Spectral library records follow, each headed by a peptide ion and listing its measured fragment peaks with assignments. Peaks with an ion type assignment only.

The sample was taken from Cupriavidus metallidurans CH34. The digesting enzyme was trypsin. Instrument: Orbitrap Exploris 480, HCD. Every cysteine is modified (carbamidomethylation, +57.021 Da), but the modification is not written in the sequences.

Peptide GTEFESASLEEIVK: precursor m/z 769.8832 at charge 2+
-----
159.076  31 "b2"
243.134  7 "internal-LE"
246.181  24 "y2"
249.123  32 "internal-EF-CO"
259.105  12 "internal-EF-H2O"
270.108  81 "b3-H2O"
277.118  36 "internal-EF"
288.118  34 "b3"
330.166  6 "internal-SLE"
359.264  17 "y3"
364.152  6 "internal-FES"
375.150  5 "internal-ESAS"
407.192  7 "a4"
417.175  14 "b4-H2O"
435.187  6 "b4"
459.207  21 "internal-SLEE"
470.298  6 "y4-H2O"
488.308  23 "y4"
546.219  9 "b5-H2O"
564.226  4 "b5"
617.355  14 "y5"
730.426  14 "y6"
817.467  52 "y7"
888.502  38 "y8"
957.530  4 "y9-H2O"
975.535  100 "y9"
1086.576  13 "y10-H2O"
1104.576  58 "y10"
1251.643  34 "y11"
-----
Confidence in the match: very high

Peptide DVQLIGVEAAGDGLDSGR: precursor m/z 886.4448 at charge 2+
-----
175.119  74 "y1"
187.108  20 "a2"
215.103  17 "b2"
230.077  32 "internal-GDG"
260.087  23 "internal-DSG"
319.173  32 "y3"
343.161  89 "b3"
456.244  41 "b4"
604.303  52 "y6"
776.359  23 "y8"
847.390  22 "y9"
918.432  27 "y10"
1047.477  45 "y11"
1146.553  19 "y12"
1203.564  100 "y13"
1316.662  32 "y14"
1429.737  12 "y15"
-----
Confidence in the match: very high

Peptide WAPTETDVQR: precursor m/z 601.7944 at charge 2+
-----
159.091  24 "immonium W"
169.097  4 "internal-AP"
171.113  39 "internal-PT-CO"
175.119  31 "y1"
181.097  11 "internal-PT-H2O"
199.107  24 "internal-PT"
228.135  6 "internal-VQ"
230.129  45 "a2"
258.124  15 "b2"
286.149  6 "y2-NH3"
303.176  6 "y2"
402.246  31 "y3"
415.706  7 "y7-H2O(2+)"
464.231  10 "y8-H2O(2+)"
473.235  45 "y8(2+)"
517.271  23 "y4"
544.225  5 "internal-PTETD"
618.321  39 "y5"
729.352  7 "y6-H2O"
747.363  69 "y6"
830.403  7 "y7-H2O"
848.410  90 "y7"
945.463  100 "y8"
1016.494  18 "y9"
-----
Confidence in the match: very high

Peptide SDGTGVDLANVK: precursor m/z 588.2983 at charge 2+
-----
129.102  69 "y1-H2O"
130.086  30 "y1-NH3"
131.081  39 "internal-GT-CO"
141.066  13 "internal-GT-H2O"
147.113  60 "y1"
158.093  15 "internal-AN-CO"
159.077  26 "internal-GT"
175.071  53 "a2"
186.088  19 "internal-AN"
201.124  12 "internal-DL-CO"
203.066  82 "b2"
229.118  37 "internal-DL"
242.078  13 "b3-H2O"
246.181  28 "y2"
260.087  47 "b3"
272.126  13 "internal-GVD"
299.173  11 "internal-LAN"
300.157  16 "internal-DLA"
343.126  10 "b4-H2O"
343.198  17 "y3-NH3"
360.224  40 "y3"
400.149  16 "b5-H2O"
431.261  51 "y4"
478.264  12 "y10-H2O(2+)"
659.372  95 "y6"
758.441  31 "y7"
815.462  100 "y8"
916.512  14 "y9"
-----
Confidence in the match: very high